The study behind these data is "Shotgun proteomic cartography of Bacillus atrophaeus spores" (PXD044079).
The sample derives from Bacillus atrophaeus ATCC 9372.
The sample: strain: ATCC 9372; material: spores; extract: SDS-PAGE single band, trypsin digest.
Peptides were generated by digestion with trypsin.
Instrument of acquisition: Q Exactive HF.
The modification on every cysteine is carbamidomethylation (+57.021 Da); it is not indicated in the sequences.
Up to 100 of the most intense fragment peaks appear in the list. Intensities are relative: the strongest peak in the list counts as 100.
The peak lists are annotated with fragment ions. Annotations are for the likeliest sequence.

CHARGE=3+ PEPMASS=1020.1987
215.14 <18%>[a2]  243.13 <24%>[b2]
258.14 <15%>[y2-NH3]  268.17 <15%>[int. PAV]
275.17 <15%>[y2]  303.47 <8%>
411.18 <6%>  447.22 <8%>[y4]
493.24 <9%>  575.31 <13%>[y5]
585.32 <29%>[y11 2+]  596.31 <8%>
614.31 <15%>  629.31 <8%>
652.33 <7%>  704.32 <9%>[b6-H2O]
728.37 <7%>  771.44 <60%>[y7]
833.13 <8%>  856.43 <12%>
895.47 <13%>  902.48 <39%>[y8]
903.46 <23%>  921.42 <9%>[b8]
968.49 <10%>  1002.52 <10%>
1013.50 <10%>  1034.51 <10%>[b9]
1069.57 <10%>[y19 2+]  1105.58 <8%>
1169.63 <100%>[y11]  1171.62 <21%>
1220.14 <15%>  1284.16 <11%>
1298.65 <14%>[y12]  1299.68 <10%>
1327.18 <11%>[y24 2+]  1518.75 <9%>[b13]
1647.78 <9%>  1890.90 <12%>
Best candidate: ELYSQTQAILNKEEIEPAVMPVKGDQK - very likely, 90%
Calculated mass: 3057.5693 Da
Mass error: +1.6 ppm
Bond coverage: 12 of 26
From protein: Aspartate-semialdehyde dehydrogenase (asd, A0ABM5LWQ0)
Taxon: Bacillus atrophaeus
Neutral mass: 3057.574 Da